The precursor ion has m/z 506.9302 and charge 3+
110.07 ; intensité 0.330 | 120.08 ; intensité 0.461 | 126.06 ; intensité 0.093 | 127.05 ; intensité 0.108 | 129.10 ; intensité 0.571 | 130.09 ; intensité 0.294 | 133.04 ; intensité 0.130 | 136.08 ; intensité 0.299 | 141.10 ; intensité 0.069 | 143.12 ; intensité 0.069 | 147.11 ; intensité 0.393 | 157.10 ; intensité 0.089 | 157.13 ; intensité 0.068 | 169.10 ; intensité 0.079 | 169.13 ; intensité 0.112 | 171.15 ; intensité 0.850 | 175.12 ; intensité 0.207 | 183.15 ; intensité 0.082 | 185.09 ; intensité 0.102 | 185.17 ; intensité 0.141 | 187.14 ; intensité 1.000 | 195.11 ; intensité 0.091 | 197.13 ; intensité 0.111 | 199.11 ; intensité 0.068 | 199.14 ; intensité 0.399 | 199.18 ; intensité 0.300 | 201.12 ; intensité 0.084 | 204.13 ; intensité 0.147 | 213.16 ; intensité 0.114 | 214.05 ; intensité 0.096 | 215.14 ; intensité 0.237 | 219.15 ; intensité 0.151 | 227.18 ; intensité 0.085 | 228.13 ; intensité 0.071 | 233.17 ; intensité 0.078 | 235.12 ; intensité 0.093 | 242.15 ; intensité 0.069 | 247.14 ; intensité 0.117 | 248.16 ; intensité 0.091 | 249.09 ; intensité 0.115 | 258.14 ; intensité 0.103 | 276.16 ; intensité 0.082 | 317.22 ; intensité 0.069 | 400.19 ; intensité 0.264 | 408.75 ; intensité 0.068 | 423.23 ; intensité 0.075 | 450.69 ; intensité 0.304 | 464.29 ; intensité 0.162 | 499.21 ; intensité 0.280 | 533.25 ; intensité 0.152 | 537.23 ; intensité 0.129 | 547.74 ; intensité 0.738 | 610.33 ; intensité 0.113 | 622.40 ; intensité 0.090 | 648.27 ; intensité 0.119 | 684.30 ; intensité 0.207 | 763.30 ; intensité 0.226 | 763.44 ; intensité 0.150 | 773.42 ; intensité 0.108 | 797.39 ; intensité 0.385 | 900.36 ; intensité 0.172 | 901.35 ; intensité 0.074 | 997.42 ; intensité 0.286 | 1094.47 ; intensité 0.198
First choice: VVIIPPHDDC(cam)TPR - confident
PTMs: carbamidomethylation on C10
Chemical formula: C66H107N19O20S
Monoisotopic mass: 1517.7660 Da
Precursor error: +1.8 ppm
Backbone bonds with an ion: 8 of 12
Protein match: Signal-induced proliferation-associated 1-like protein 1 (SIPA1L1, O43166)
Protein positions: 1022-1034
Organism: Homo sapiens
Precursor neutral mass: 1517.769 Da
Residues the ladder does not order: C10-P12
Peak assignments: 110.07 Imm-H; 133.04 Imm-C(cam); 171.15 a2+; 175.12 y1+; 199.14 b2+; 450.69 y7++; 499.21 y8++; 533.25 y4+; 547.74 y9++; 648.27 y5+; 763.30 y6+; 900.36 y7+; 997.42 y8+; 1094.47 y9+

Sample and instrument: Taxonomy: Homo sapiens. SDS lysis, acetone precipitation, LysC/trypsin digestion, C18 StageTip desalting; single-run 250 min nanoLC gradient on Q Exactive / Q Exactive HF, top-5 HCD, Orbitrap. Conditions of this sample: material: cell line; strain: OVCAR3. Digestion of the proteins employed trypsin. For these spectra the fragmentation method was HCD.